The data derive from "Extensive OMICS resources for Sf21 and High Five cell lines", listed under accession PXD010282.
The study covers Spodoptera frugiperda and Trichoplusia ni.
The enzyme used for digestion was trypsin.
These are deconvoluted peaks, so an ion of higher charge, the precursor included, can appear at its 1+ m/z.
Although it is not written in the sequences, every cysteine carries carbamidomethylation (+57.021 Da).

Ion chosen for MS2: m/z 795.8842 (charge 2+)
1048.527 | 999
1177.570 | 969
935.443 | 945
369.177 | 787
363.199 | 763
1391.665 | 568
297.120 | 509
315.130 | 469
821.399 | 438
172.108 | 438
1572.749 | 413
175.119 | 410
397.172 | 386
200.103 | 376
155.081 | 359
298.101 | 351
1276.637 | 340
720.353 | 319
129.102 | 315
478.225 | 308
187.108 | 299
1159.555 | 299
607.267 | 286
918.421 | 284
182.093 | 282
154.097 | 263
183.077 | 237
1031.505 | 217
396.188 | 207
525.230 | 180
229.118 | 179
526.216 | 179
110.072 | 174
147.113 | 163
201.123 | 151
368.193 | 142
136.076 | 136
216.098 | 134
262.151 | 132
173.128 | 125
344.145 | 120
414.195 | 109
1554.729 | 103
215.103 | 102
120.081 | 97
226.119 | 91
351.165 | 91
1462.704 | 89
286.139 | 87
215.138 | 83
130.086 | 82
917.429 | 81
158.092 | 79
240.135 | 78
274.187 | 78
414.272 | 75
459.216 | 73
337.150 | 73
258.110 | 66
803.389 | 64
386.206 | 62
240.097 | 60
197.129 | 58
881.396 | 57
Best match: QADVELNTLEDTSR, confident, 99%
Chemical formula: C64H107N19O28 | Error: +0.3 ppm | Cleavages seen: 13 of 13 | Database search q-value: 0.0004 | Measured neutral mass: 1589.754 Da
Peak identities: y1-NH3+ (158.092), a2+ (172.108), y1+ (175.119), b2-H2O+ (182.093), b2-NH3+ (183.077), int(DV-CO) (187.108), int(TL-H2O) (197.129), b2+ (200.103), int(VE-CO) (201.123), int(DV) (215.103), int(TL) (215.138), int(NT) (216.098), int(VE) (229.118), y2+ (262.151), int(ADV) (286.139), b3-H2O+ (297.120), b3-NH3+ (298.101), b3+ (315.130), int(DVE) (344.145), y3+ (363.199), a4+ (386.206), b4-H2O+ (396.188), b4-NH3+ (397.172), b4+ (414.195), y8-H2O++ (459.216), y4+ (478.225), b5-H2O+ (525.230), b5-NH3+ (526.216), y5+ (607.267), y6+ (720.353), y7-H2O+ (803.389), y7+ (821.399), y8-H2O+ (917.429), y8-NH3+ (918.421), y8+ (935.443), y9-NH3+ (1031.505), y9+ (1048.527), y10-H2O+ (1159.555), y10+ (1177.570), y11+ (1276.637), y12+ (1391.665), y13+ (1462.704)